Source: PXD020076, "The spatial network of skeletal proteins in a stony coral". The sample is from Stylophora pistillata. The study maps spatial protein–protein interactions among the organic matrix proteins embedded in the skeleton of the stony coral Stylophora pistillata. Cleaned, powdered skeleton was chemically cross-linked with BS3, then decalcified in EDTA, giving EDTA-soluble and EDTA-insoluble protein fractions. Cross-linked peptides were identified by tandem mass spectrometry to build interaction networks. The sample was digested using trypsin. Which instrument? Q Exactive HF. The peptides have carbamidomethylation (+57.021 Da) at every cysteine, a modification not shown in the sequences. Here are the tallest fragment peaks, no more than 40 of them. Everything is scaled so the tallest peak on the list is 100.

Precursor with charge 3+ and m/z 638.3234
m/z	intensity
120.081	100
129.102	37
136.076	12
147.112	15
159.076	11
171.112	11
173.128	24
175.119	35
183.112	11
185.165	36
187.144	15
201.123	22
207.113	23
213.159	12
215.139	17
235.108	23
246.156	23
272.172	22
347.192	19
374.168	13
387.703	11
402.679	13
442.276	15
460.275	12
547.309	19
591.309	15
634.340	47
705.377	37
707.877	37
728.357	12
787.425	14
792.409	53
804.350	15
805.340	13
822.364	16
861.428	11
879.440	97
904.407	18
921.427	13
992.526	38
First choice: FSLDSNTGVLSSASSLAEK
How sure: 99%
Modifications: none
Calculated monoisotopic mass: 1911.9426 Da
Error: +3.0 ppm
Intensity explained: 74%
Bond coverage: 11 of 18
Measured neutral mass: 1911.948 Da
Peak identities: 120.081 -> immonium F, 129.102 -> y1-H2O, 147.112 -> y1, 159.076 -> int. TG, 173.128 -> int. SL-CO, 183.112 -> int. SL-H2O, 185.165 -> int. VL-CO, 201.123 -> int. SL, 207.113 -> a2, 213.159 -> int. VL, 235.108 -> b2, 347.192 -> y3, 387.703 -> y8-H2O(2+), 460.275 -> y4, 547.309 -> y5, 634.340 -> y6, 705.377 -> y7, 792.409 -> y8, 804.350 -> b8-H2O, 805.340 -> b8-NH3, 822.364 -> b8, 861.428 -> y9-H2O, 879.440 -> y9, 904.407 -> b9-NH3, 921.427 -> b9, 992.526 -> y10